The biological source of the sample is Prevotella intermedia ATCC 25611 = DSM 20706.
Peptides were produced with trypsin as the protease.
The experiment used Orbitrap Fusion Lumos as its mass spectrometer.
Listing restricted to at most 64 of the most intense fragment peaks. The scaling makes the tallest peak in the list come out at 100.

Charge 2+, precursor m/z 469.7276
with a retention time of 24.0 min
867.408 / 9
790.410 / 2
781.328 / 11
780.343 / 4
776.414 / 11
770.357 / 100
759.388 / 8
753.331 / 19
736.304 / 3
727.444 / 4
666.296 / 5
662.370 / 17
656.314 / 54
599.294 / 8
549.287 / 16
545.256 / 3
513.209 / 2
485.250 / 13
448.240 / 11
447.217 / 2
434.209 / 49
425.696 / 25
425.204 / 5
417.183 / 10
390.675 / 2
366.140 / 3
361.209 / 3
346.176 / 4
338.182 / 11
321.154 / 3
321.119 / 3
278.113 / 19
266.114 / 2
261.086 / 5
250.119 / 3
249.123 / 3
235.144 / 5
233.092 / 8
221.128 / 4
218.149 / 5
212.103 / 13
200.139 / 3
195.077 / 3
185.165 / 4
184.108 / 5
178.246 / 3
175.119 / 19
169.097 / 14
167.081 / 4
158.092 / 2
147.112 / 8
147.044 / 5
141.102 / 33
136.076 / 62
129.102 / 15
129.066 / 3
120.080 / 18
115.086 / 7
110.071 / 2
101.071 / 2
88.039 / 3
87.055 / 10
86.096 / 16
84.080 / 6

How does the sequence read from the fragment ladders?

At charge 2+, a precursor m/z of 469.7276 gives a neutral mass of 937.441 Da.

y series, read from the C-terminus, starting from water plus a proton (19.018):
y1 175.119: +156.101 = R
y2 338.182: +163.063 = Y
y3 485.250: +147.068 = F
y4 599.294: +114.044 = N
y5 656.314: +57.020 = G
y6 770.357: +114.043 = N
y7 867.408: +97.051 = P
Spacing between the final y ion and MH+: 71.04 = A

Peptide: APNGNFYR | calculated mass: 937.441 Da.

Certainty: almost certain
Fragment assignments:
- imm. N, 87.055
- imm. F, 120.080
- imm. Y, 136.076
- a2, 141.102
- y1-NH3, 158.092
- b2, 169.097
- y1, 175.119
- internal PN-CO, 184.108
- internal PN, 212.103
- b3-NH3, 266.114
- y2-NH3, 321.154
- y2, 338.182
- y7-NH3(2+), 425.696
- y7(2+), 434.209
- y3, 485.250
- y4, 599.294
- y5, 656.314
- y6-NH3, 753.331
- y6, 770.357
- y7, 867.408